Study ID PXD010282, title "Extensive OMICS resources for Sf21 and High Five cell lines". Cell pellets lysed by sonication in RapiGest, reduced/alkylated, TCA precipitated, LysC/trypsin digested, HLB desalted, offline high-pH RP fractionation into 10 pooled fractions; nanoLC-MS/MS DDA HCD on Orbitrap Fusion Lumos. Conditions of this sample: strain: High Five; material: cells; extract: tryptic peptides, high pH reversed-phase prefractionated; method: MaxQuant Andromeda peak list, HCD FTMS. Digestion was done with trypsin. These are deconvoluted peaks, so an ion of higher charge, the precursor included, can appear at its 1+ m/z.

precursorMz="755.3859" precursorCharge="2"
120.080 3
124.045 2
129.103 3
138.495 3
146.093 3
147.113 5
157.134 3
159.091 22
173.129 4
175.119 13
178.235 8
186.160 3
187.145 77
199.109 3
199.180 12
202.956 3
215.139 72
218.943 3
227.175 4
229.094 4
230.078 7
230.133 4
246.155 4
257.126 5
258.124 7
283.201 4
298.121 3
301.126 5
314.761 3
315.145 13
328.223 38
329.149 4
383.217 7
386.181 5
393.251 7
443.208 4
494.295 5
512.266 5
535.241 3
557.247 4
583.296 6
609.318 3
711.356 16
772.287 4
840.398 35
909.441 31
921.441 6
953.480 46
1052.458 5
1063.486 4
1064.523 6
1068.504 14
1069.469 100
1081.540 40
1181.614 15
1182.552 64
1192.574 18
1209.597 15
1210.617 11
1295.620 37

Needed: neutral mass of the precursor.
The expression (m/z − 1.00728) × 2 evaluates to 1508.757 Da.

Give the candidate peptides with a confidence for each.
TILLC(+57.02)GDQDTFVK
How sure: very strong, 99%

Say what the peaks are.
147.113: y1 +K | 393.251: y3 +FV | 494.295: y4 +T | 609.318: y5 +D | 909.441: y8 +GDQ | 1069.469: y9 +C(+57.02) | 535.241: y9^2 | 1182.552: y10 +L | 1295.620: y11 +L | 215.139: b2 +TI | 328.223: b3 +L | 129.103: y1-H2O | 187.145: a2 | 199.180: internal-IL-CO | 227.175: internal-IL | 120.080: imm(F)